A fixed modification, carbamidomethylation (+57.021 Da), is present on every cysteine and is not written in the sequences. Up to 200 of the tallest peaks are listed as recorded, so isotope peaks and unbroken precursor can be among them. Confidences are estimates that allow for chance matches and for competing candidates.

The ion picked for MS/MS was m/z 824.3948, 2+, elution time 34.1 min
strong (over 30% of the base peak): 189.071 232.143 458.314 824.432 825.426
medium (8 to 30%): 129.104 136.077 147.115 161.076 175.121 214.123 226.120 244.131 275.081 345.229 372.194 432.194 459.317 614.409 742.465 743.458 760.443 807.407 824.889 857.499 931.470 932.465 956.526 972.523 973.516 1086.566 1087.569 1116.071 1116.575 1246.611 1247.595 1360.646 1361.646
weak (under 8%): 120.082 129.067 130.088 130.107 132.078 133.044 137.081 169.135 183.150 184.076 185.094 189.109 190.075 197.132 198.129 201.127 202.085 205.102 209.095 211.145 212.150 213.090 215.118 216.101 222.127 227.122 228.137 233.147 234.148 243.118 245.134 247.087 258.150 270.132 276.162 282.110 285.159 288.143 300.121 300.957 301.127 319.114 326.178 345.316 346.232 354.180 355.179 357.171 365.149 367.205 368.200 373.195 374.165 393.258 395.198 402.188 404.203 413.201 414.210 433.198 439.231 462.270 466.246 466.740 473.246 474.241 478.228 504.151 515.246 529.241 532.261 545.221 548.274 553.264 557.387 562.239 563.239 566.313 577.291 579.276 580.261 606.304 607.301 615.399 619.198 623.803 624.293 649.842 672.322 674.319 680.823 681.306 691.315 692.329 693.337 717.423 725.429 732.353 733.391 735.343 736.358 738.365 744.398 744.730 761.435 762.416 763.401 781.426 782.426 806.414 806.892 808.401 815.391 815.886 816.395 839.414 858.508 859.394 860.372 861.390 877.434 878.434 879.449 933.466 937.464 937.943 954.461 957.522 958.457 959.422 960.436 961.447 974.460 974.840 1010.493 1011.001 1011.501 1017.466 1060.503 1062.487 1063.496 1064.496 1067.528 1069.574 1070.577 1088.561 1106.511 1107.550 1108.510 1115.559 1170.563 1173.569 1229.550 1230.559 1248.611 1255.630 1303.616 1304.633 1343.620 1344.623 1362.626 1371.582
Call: GMVNCNDDQGVLLGR
Assignment confidence: very high
Modified residues: only the fixed ones
Elemental formula: C65H110N22O24S2
Monoisotopic mass: 1646.7505 Da
Error: +14.9 ppm
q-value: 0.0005
Organism: Homo sapiens
Measured neutral mass: 1646.775 Da
Termini: one end was not made by the enzyme
Stretches of unproven order: G1-M2
Labelled peaks:
y1	175.121
y2	232.143
y3	345.229
y4	458.314
y5	557.387
y6	614.409
y7	742.465
y8	857.499
y9	972.523
y10	1086.566
y11	1246.611
y11²⁺	623.803
y12	1360.646
y12²⁺	680.823
b2	189.071
b3	288.143
b4	402.188
y2-NH3	215.118
y7-NH3	725.429
y12-NH3	1343.620
y12-NH3²⁺	672.322
b3-H2O	270.132
a2	161.076
precursor-H2O²⁺	815.391
internal QGV	285.159
immonium C(cam)	133.044
b2+i	190.075
y2+i	233.147
y3+i	346.232
y4+i	459.317
precursor-H2O²⁺+i	815.886
precursor-H2O²⁺+2i	816.395
y8+i	858.508
y10+i	1087.569
y12-NH3+i	1344.623
y12+i	1361.646

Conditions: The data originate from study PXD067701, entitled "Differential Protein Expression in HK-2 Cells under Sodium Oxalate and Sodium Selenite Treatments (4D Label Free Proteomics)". The analysed material came from Homo sapiens. The sample: strain: HK-2; material: cells. Digestion enzyme: trypsin. Which instrument and fragmentation? Q Exactive and HCD.